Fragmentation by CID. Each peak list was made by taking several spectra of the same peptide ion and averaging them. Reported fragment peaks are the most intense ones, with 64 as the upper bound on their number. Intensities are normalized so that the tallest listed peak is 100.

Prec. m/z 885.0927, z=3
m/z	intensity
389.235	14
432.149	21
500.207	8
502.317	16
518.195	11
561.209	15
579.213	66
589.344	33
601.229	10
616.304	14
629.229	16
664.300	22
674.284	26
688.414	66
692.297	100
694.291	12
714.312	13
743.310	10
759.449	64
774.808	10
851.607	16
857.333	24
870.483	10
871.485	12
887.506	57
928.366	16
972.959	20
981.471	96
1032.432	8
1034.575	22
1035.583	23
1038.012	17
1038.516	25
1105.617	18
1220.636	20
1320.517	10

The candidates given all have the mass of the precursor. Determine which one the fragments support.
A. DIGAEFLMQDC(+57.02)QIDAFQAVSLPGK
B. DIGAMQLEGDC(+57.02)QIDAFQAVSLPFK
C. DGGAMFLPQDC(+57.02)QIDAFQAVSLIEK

It's C: DGGAMFLPQDC(+57.02)QIDAFQAVSLIEK. A count of matched b and y ions gives 0 for A, 0 for B and 16 for C.

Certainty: secure
Peak labels: y3 = 389.235; b5 = 432.149; y4 = 502.317; b6-H2O = 561.209; b6 = 579.213; y5 = 589.344; PQDC(+57.02)Q internal = 629.229; a7 = 664.300; b7-H2O = 674.284; y6 = 688.414; b7 = 692.297; y7 = 759.449; y8-NH3 = 870.483; y8 = 887.506; y17-NH3(2+) = 972.959; y17(2+) = 981.471; b10 = 1032.432; y9 = 1034.575; y9+i = 1035.583; y18(2+) = 1038.012; y18(2+)+i = 1038.516; y10 = 1105.617; y11 = 1220.636; b12 = 1320.517